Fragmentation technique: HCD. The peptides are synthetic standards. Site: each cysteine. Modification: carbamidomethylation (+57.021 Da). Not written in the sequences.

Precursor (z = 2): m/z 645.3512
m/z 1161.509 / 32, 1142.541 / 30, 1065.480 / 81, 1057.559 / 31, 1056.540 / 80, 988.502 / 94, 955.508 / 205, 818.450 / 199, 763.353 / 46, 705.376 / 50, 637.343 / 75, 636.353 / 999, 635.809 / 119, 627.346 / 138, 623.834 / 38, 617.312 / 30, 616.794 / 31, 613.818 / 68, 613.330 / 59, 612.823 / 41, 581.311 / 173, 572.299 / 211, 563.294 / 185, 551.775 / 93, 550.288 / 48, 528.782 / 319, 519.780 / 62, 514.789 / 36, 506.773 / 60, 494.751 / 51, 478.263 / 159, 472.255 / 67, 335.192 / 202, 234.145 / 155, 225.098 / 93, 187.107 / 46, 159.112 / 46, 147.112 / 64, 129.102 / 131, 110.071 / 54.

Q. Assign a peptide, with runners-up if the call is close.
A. RYQVSALHTSK
Confidence: 0.99

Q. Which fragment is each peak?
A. 147.11 -> y1 | 234.15 -> y2 | 335.19 -> y3 | 472.26 -> y4 | 818.45 -> b7 | 955.51 -> b8 | 478.26 -> b8^2 | 528.78 -> b9^2 | 572.30 -> b10^2 | 129.10 -> y1-18 | 519.78 -> b9-18^2 | 563.29 -> b10-18^2 | 636.35 -> p-18^2 | 159.11 -> internal VS-28 | 187.11 -> internal VS | 110.07 -> immonium H

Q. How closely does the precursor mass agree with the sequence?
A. Calculation gives m/z 645.3517, hence an error of -0.7 ppm.

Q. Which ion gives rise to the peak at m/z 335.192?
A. The ion at m/z 335.192 is y3, corresponding to the last 3 residues (TSK), charge 1+.

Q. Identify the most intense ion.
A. Assignment for m/z 636.353: p-18^2, i.e. the whole peptide after loss of water.

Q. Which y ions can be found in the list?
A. y1, y2, y3 and y4.